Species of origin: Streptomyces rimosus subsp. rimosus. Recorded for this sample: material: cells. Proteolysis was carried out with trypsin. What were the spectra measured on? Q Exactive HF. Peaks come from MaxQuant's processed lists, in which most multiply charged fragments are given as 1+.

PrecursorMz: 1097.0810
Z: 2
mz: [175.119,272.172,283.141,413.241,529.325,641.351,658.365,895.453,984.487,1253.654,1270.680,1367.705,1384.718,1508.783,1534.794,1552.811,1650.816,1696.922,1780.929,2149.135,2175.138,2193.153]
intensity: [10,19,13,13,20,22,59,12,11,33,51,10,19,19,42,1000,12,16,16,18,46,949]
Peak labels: y1 +R at 175.119; y2 +P at 272.172; y4 +TR at 529.325; y5 +E at 658.365; y11 at 1270.680; y12 +N at 1384.718; y14 +PA at 1552.811; y16 +LD at 1780.929; b4 at 413.241; b6 +LD at 641.351; y11-17 at 1253.654; y12-17 at 1367.705; y14-18 at 1534.794; y15-17 at 1650.816; precursor at 2193.153; int. PAN at 283.141
Peptide candidates:
#1 ILGELDPANPVTSLDETRPR, strong
Molecular formula: C94H157N27O33 | Bonds covered: 8 of 19 | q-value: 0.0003 | Observed mass: 2192.147 Da | Order not shown by the fragments: I1-E4, L5-D6, P7-A8, P10-D15, T17-R18